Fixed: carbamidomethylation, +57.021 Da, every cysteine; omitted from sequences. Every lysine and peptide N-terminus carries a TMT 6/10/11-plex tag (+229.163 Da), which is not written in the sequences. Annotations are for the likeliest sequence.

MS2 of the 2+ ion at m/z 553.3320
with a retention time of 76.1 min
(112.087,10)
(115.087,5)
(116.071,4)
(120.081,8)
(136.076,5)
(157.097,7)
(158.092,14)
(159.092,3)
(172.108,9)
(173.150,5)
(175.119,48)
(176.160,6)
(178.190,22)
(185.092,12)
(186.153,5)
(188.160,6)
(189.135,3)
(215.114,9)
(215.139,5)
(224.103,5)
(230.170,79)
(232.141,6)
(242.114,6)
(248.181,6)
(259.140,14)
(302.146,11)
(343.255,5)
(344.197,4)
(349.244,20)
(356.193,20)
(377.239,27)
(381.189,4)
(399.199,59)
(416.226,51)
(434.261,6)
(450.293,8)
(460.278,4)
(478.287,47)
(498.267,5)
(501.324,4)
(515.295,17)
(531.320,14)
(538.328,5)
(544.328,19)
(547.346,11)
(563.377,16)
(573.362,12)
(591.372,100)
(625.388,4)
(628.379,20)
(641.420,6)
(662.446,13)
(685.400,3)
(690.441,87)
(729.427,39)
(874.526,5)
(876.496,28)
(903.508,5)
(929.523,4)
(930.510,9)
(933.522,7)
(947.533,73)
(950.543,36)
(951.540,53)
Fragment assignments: y1 (175.119), y2 (232.141), y4 (416.226), y5 (515.295), y6 (628.379), y7 (729.427), b1 (377.239), b2 (478.287), b3 (591.372), b4 (690.441), b6 (874.526), y1-17 (158.092), y2-17 (215.114), y3-17 (302.146), y4-17 (399.199), y5-17 (498.267), b2-18 (460.278), b3-18 (573.362), a1 (349.244), a2 (450.293), a3 (563.377), a4 (662.446), parent-18(2+) (544.328), int. PS-28 (157.097), int. PS (185.092), int. TL (215.139), int. PSG-18 (224.103), int. PSG (242.114), R-17 immonium (112.087), F immonium (120.081), intact tag (230.170)
Plausible peptides:
1) FTLVPSGR [high, 99%]
Chemical formula: C48[13C]4H85N12[15N]O13
Share of listed intensity explained: 66%
Cleavages seen: 6 of 7
Protein match: Nectin-2 (NECTIN2, Q92692)
Location: 223-230
Taxon: Homo sapiens

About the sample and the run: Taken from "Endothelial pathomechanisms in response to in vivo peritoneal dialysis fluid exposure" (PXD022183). The material is from Homo sapiens. For digestion, trypsin was used. The peptide ions were fragmented by HCD; the mass spectrometer was Q Exactive.